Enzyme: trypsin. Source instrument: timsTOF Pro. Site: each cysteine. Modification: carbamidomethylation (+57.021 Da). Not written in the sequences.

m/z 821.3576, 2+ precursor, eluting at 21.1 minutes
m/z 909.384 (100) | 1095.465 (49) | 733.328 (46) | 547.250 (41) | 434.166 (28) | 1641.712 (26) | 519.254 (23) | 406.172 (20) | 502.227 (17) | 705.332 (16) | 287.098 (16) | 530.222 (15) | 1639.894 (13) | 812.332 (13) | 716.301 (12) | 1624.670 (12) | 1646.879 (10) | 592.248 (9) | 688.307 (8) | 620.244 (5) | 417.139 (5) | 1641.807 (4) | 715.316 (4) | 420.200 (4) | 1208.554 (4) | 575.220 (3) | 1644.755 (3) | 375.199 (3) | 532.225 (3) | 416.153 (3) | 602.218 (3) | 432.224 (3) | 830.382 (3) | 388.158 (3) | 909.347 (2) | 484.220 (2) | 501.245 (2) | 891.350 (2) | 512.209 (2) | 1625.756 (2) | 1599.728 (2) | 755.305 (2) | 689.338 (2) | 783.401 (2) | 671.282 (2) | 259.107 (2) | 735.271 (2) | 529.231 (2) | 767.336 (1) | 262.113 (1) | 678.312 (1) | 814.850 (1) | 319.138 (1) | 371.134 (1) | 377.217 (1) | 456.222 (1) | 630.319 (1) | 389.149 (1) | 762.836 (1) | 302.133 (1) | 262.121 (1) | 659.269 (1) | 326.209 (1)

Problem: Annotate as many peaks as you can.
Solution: 287.10 [b3] | 319.14 [internal-GNF] | 375.20 [internal-NFI] | 406.17 [a4] | 416.15 [b4-H2O] | 417.14 [b4-NH3] | 420.20 [y3] | 432.22 [internal-GNFI] | 434.17 [b4] | 519.25 [a5] | 530.22 [b5-NH3] | 547.25 [b5] | 575.22 [y5-NH3] | 592.25 [y5] | 678.31 [y11²⁺] | 705.33 [a6] | 715.32 [b6-H2O] | 716.30 [b6-NH3] | 733.33 [b6] | 755.31 [y6] | 812.33 [y7] | 830.38 [b7] | 909.38 [y8] | 1095.47 [y9] | 1208.55 [y10] | 1641.71 [prec]

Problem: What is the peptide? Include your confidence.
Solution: DGNFIWPGYGDNMR (0.99)

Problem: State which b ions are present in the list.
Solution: b3, b4, b5, b6 and b7.

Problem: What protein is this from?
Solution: Phosphoenolpyruvate carboxykinase [GTP] (pckG, A0A2N8IW87), residues 509 to 522.